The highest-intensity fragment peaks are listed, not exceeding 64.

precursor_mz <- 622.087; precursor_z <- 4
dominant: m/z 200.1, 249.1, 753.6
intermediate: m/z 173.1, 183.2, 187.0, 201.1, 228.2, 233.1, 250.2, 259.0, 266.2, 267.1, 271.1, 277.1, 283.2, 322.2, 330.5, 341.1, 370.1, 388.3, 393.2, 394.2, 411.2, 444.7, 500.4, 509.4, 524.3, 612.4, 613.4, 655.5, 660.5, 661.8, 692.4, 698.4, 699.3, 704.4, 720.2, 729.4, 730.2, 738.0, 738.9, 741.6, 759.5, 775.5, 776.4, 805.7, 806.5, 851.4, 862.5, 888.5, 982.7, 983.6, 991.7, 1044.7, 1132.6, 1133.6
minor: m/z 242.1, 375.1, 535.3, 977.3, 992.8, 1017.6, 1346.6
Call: NLFEEELK[+8.0142]QTLDELDK[+8.0142]LQQK[+8.0142] (0.99)
PTMs: a heavy SILAC label on K8, a heavy SILAC label on K16 and a heavy SILAC label on K20
Elemental formula: C90[13C]18H177N21[15N]6O38
Explained intensity: 45%
Bonds covered: 14 of 19
From protein: Hyaluronan mediated motility receptor (HMMR, O75330)
Position in protein: 372-391
Organism: Homo sapiens
Neutral mass: 2484.319 Da
Annotation: 200.1 (a2) | 228.2 (b2) | 266.2 (y2-NH3) | 283.2 (y2) | 375.1 (b3) | 388.3 (y6 2+) | 393.2 (y3-H2O) | 411.2 (y3) | 444.7 (y7 2+) | 509.4 (y8 2+) | 524.3 (y4) | 660.5 (y5) | 738.0 (y12 2+) | 753.6 (y18 3+) | 775.5 (y6) | 776.4 (y6 13C) | 862.5 (y14 2+) | 888.5 (y7) | 982.7 (y16-H2O 2+) | 991.7 (y16 2+) | 1017.6 (y8) | 1132.6 (y9) | 1133.6 (y9 13C) | 1346.6 (y11)

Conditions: The sample originates from Homo sapiens. MS instrument: Orbitrap Fusion. The fragment scans are low resolution (about ±0.5 m/z).